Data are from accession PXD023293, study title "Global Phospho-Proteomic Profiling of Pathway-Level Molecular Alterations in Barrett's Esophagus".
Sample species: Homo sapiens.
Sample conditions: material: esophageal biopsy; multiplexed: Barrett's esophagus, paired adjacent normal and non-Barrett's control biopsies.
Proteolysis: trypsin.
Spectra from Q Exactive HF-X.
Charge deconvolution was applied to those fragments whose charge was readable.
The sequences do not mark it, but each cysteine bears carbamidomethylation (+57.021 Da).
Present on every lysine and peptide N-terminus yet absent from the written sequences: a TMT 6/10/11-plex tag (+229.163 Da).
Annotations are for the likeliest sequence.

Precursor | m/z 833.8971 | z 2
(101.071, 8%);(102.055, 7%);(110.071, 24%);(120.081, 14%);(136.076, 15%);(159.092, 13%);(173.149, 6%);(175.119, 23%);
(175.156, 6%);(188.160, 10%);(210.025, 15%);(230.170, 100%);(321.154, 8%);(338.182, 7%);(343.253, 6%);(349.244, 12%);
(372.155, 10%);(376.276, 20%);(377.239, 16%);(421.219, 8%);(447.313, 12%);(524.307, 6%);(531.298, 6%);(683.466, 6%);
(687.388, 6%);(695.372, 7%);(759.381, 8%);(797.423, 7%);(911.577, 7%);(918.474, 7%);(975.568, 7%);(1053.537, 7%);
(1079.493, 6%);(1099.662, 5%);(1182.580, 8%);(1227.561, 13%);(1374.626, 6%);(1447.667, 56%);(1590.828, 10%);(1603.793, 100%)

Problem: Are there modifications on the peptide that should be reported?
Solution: Yes; oxidation on M9.

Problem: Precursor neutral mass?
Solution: It is 1665.780 Da, since (m/z − 1.00728) × 2 gives that value.

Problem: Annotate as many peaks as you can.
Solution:
cleaved tag: 230.170
y1: 175.119
b1: 377.239
immonium Y: 136.076
immonium F: 120.081
immonium W: 159.092
a1: 349.244
y3-CH4SO: 421.219
b8: 1182.580
y2-NH3: 321.154
y2: 338.182
b7: 1053.537
immonium E: 102.055
b4: 695.372
y9-CH4SO: 1079.493
b2: 524.307

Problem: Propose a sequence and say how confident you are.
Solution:
1) FFGNTWAEM(+15.99)YR, 99%